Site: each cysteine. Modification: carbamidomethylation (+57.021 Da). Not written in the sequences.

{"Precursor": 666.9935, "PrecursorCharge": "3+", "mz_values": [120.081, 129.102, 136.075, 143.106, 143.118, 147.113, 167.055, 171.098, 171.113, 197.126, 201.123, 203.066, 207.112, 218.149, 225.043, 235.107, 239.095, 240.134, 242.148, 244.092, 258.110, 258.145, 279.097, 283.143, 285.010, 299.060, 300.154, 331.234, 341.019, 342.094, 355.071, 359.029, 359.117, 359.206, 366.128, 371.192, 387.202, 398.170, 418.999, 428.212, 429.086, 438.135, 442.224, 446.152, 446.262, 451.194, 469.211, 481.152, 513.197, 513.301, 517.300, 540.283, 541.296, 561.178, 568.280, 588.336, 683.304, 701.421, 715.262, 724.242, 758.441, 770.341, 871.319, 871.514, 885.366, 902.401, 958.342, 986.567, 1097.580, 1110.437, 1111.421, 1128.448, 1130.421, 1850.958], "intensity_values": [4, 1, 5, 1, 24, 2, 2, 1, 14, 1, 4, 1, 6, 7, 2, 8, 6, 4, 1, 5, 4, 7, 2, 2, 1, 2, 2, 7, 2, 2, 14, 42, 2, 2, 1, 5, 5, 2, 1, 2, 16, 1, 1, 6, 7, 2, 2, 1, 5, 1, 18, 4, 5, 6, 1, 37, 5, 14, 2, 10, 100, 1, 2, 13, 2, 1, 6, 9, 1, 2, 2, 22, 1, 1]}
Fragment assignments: imm(F) 120.08 | y1-H2O 129.10 | imm(Y) 136.08 | a2 143.12 | y1 147.11 | b2 171.11 | y2-NH3 201.12 | internal DS 203.07 | internal SF-CO 207.11 | y2 218.15 | internal SF 235.11 | b3-H2O 240.13 | internal DQ 244.09 | internal AAD 258.11 | b3 258.15 | internal YD 279.10 | internal ADL 300.15 | y3 331.23 | internal DQD 359.12 | internal YDS 366.13 | internal LAAD 371.19 | b4-H2O 387.20 | internal SFY 398.17 | internal DSDQ 446.15 | y4 446.26 | internal SFYD 513.20 | y5 517.30 | a5 540.28 | b5 568.28 | y6 588.34 | b6 683.30 | y7 701.42 | y8 758.44 | b7 770.34 | y9 871.51 | b8 885.37 | y10 986.57 | y11-NH3 1097.58 | b10-H2O 1110.44 | b10-NH3 1111.42 | b10 1128.45
Candidates, best first:
  AVSFYDSDQDIGLAADLAK (0.99)
Modifications: none; Share of listed intensity explained: 72%; Backbone bonds with an ion: 16 of 18; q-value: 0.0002; Protein match: RNA helicase (LOC113495046, A0A7E5VM76); Precursor neutral mass: 1997.959 Da

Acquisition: Organisms in this study: Spodoptera frugiperda and Trichoplusia ni. Sample conditions: strain: High Five; material: cells; extract: tryptic peptides, high pH reversed-phase prefractionated; method: MaxQuant Andromeda peak list, HCD FTMS. Proteolysis: trypsin. Fragments with a clear isotope pattern were recalculated as singly charged ions.